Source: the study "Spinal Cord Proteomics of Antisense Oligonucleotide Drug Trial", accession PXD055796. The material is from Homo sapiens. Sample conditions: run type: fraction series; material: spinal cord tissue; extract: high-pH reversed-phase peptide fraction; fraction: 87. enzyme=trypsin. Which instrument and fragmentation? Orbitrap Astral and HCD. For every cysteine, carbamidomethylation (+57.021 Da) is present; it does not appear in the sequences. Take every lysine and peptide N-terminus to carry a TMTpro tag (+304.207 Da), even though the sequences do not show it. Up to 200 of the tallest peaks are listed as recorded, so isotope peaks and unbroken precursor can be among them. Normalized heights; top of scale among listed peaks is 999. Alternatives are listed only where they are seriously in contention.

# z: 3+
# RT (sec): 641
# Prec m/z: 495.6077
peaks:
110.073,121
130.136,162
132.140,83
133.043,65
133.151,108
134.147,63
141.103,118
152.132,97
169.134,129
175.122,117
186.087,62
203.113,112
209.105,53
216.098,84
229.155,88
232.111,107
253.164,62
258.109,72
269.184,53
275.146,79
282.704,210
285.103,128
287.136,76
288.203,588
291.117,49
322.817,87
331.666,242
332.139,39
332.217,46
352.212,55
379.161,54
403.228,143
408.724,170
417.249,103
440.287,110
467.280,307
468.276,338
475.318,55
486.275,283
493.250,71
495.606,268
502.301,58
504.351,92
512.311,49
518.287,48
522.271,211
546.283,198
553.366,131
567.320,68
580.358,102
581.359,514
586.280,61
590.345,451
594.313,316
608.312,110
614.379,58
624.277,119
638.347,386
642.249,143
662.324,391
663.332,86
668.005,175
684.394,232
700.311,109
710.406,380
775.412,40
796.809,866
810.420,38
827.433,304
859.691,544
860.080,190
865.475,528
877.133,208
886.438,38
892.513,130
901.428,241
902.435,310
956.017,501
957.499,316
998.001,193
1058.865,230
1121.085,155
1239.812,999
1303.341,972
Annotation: y1 = 175.122, y2 = 288.203, y3 = 403.228, y4 = 502.301, y5 = 662.324, y5^2+ = 331.666, y6 = 775.412, b1 = 468.276, b2 = 581.359, b3 = 710.406, y7-H2O = 886.438, a1 = 440.287, a2 = 553.366, prec^3+ = 495.606, immonium C(cam) = 133.043, reporter ion = 130.136, reporter ion = 132.140, reporter ion = 133.151, reporter ion = 134.147, y5 M+1 = 663.332
Top hit: YLELCVDLR 99%
Mods: only the fixed ones | Monoisotopic mass: 1483.8029 Da | Explained intensity: 24% | Cleavages seen: 8 of 8 | Species: Homo sapiens | Observed mass: 1483.801 Da | Residues the ladder does not order: none